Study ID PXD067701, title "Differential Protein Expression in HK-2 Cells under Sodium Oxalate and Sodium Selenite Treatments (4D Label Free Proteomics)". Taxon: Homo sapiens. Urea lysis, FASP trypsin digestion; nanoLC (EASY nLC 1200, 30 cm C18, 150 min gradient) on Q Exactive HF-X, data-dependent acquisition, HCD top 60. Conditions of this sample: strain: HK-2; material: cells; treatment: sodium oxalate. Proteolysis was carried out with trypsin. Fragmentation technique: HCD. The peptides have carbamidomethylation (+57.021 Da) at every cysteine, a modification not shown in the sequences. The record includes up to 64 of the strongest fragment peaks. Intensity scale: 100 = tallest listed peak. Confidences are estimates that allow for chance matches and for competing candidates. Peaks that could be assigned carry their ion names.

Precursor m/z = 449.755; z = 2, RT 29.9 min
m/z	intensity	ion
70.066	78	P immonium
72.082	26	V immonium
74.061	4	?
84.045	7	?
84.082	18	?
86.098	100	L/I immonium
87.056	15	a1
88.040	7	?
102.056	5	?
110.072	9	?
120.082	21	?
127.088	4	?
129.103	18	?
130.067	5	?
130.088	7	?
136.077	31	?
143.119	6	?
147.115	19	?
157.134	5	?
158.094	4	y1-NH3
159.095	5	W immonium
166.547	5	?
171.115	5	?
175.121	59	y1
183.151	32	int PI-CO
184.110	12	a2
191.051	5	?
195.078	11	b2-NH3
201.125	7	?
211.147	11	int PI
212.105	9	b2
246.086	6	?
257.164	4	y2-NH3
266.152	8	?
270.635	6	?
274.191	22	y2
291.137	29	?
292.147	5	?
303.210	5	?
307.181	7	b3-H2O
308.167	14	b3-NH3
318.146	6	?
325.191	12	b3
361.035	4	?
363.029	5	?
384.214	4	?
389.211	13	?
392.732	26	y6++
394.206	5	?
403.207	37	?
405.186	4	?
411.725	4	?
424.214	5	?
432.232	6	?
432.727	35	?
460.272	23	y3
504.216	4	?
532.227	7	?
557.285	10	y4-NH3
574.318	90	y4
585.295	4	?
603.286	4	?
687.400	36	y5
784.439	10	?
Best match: NPINWVR (almost certain)
Mods: none; Monoisotopic mass: 897.4821 Da; Protein's organism: Homo sapiens; Measured neutral mass: 897.495 Da; Termini: one end was not made by the enzyme